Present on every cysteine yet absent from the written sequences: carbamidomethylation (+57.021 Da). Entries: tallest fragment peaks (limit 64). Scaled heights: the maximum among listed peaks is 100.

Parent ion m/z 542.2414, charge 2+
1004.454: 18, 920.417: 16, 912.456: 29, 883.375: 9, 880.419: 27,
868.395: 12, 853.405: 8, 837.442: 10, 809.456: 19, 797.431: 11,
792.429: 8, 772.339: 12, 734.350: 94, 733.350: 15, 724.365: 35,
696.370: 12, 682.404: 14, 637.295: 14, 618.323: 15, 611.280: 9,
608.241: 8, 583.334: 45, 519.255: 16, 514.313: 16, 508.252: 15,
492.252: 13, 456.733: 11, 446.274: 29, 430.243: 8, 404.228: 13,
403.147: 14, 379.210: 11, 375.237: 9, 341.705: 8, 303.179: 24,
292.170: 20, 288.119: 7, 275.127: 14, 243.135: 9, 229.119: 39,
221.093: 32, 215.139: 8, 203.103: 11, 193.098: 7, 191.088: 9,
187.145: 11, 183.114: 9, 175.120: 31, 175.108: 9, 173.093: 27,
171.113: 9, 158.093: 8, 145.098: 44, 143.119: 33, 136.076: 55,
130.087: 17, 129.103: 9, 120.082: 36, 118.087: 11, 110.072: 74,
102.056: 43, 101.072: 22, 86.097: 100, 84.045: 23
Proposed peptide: YGEPEEFGR
Est. probability: 99%
PTMs: none; Calculated mass: 1082.4669 Da; Precursor mass error: +1.3 ppm; Bond coverage: 7 of 8; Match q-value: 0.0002; Protein match: Glucose 1-dehydrogenase 2 (ycdF, A0ABY3ZEA5); Organism: Streptomyces rimosus; Precursor neutral mass: 1082.468 Da
Assigned peaks: y6+ (734.350), imm(Y) (136.076), imm(E) (102.056), imm(F) (120.082), b2+ (221.093), y1+ (175.120), imm(E-H2O) (84.045), y8+ (920.417), y4+ (508.252), y5+ (637.295), y3+ (379.210), y1-NH3+ (158.093), a2+ (193.098)

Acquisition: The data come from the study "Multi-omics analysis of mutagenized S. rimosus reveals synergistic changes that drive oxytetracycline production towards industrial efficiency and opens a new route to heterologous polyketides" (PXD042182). This sample is of Streptomyces rimosus subsp. rimosus origin. Sample details: material: cells. Protease used: trypsin. What were the spectra measured on? Q Exactive HF. Fragments with a clear isotope pattern were recalculated as singly charged ions.